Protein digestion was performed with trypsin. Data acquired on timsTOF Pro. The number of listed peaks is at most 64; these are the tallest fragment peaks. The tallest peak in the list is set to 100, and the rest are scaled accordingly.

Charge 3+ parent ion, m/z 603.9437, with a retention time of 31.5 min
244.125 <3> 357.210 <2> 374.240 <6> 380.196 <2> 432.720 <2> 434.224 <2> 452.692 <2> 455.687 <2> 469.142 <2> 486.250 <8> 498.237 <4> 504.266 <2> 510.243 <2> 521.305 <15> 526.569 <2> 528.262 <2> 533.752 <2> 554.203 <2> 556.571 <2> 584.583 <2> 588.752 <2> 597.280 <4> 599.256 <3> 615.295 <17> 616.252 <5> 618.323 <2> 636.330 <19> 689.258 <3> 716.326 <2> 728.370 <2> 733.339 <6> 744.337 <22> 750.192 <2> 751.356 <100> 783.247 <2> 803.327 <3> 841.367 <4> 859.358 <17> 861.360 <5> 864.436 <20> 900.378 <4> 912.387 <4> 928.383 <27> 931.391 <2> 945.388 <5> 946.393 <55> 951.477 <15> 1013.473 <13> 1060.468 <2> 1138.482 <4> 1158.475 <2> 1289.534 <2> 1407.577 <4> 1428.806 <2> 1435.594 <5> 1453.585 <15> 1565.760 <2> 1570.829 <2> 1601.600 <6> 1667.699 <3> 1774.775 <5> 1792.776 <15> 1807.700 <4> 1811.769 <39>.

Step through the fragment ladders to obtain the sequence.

With m/z 603.9437 and charge 3+, the precursor has a neutral mass of 1808.809 Da.

y series | from C-terminus | start H2O + H+ (19.018):
y(n) 374.240: +355.222 = an open gap
y(n) 521.305: +147.065 = F
y(n) 636.330: +115.025 = D
y(n) 751.356: +115.026 = D
y(n) 864.436: +113.080 = L/I
y(n) 951.477: +87.041 = S
Between the last y ion and the whole peptide (MH+): 858.34 = an open gap

b series, read from the N-terminus, beginning at a proton (1.007):
b2 244.125: +243.118 = maybe D + K, or G + W, or R + S; order not shown
b3 357.210: +113.085 = L/I
b4 486.250: +129.040 = E
b5 615.295: +129.045 = E
b6 744.337: +129.042 = E
b7 859.358: +115.021 = D
b8 946.393: +87.035 = S
b(n) 1289.534: +343.141 = an open gap

So far the sequence reads [gap 243.118]LEEEDSLDDF[gap 355.222], with masses in place of the unread parts. Any L could be I.

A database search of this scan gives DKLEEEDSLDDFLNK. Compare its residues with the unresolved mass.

243.118 Da is DK, whose residues add up to 243.122.
355.222 Da is LNK, whose residues add up to 355.222.
Total: 1808.832 Da calculated, 1808.809 Da from the precursor.

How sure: very high
Fragment ions:
* 751.356 = y(6)
* 946.393 = b(8)
* 928.383 = b(8)-H2O
* 744.337 = b(6)
* 864.436 = y(7)
* 636.330 = y(5)
* 615.295 = b(5)
* 859.358 = b(7)
* 521.305 = y(4)
* 951.477 = y(8)
* 486.250 = b(4)
* 733.339 = y(6)-H2O
* 374.240 = y(3)
* 1435.594 = y(12)-H2O
* 597.280 = b(5)-H2O
* 841.367 = b(7)-H2O
* 244.125 = b(2)
* 618.323 = y(5)-H2O
* 1289.534 = b(11)
* 533.752 = y(9)²⁺
* 432.720 = y(7)²⁺
* 357.210 = b(3)